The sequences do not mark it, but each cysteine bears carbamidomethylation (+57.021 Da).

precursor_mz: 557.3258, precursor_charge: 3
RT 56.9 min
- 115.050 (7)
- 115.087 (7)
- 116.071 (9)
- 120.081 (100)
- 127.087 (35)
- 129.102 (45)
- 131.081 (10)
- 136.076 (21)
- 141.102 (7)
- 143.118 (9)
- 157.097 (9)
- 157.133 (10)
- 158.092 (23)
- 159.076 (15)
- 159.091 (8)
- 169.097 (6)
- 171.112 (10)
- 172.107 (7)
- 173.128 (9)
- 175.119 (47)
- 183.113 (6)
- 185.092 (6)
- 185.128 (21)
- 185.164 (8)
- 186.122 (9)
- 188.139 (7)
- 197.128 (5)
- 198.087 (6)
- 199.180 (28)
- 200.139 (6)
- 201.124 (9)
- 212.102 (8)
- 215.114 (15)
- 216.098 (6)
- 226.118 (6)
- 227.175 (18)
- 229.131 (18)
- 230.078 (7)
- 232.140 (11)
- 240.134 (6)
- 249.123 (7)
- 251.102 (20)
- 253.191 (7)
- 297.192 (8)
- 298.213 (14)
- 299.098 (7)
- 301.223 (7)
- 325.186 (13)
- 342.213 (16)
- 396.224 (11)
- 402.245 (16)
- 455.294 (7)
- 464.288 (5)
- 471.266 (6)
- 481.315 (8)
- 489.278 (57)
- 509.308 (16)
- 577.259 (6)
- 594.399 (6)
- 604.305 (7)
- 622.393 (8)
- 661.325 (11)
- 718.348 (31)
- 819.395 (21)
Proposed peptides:
* LLGK[+43.0058]IALVTGGDSGIGR (prob. 70%)
* [+43.0058]-LLGKIALVTGGDSGIGR (prob. 10%)
* [+43.0058]-LIGKIALVTGGDSGIGR (prob. 10%)
Identified fragments under the best match:
175.119,y1
232.140,y2
402.245,y4
489.278,y5
604.305,y6
661.325,y7
718.348,y8
819.395,y9
227.175,b2
455.294,b4
158.092,y1-NH3
215.114,y2-NH3
471.266,y5-H2O
622.393,b6-NH3
199.180,a2
198.087,internal-TGG-H2O
216.098,internal-TGG
230.078,internal-GGD
298.213,internal-IAL
342.213,internal-LGK[+43.0058]

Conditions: Cleaved with trypsin. The data were collected using HCD fragmentation.